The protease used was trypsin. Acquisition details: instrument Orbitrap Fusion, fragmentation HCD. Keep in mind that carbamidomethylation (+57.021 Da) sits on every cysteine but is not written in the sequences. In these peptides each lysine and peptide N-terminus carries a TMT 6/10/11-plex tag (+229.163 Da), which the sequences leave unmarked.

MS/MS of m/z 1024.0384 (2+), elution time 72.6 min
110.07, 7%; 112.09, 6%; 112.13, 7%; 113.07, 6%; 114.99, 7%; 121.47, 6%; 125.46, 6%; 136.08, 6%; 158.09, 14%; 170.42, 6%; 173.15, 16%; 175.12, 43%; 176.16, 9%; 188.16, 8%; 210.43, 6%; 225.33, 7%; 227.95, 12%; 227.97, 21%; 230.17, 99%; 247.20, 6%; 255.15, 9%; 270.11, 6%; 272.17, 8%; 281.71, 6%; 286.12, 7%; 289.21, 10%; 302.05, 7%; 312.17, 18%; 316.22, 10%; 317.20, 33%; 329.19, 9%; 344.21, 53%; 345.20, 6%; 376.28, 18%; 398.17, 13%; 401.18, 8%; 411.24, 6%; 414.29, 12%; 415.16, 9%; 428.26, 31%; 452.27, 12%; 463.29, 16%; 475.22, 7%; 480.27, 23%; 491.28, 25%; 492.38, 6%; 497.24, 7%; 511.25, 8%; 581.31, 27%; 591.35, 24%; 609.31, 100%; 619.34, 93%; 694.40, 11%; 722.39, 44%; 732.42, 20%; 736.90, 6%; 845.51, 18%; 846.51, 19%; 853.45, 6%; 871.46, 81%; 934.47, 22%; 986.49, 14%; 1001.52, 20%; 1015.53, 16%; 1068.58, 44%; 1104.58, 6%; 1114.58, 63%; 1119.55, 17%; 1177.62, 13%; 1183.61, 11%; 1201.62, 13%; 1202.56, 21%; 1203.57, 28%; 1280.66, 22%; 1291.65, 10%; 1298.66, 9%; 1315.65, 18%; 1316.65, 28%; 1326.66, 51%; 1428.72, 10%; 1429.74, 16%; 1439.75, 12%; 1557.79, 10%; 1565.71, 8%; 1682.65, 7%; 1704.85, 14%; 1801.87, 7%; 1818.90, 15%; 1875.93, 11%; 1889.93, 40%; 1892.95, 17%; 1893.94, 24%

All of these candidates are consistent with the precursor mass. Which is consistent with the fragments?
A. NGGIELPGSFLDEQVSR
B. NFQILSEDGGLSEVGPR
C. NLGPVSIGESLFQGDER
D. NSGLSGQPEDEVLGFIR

It is B, NFQILSEDGGLSEVGPR. b and y ions that find a matching peak: 4 for A, 14 for B, 2 for C and 2 for D.

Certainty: secure
Interpreted peaks: y1 +R 175.12 | y2 +P 272.17 | y3 +G 329.19 | y4 +V 428.26 | y9 871.46 | y10 +D 986.49 | y12 +SE 1202.56 | y13 +L 1315.65 | y14 +I 1428.72 | b1 +N 344.21 | b2 +F 491.28 | b3 +Q 619.34 | b4 +I 732.42 | b5 +L 845.51 | y1-NH3 158.09 | y2-NH3 255.15 | y3-NH3 312.17 | y4-NH3 411.24 | y9-H2O 853.45 | a1 316.22 | a2 463.29 | a3 591.35 | p-NH3(2+) 1015.53 | immonium R-NH3 112.09 | tag ion 230.17 | b5 M+1 846.51 | y12 M+1 1203.57 | y13 M+1 1316.65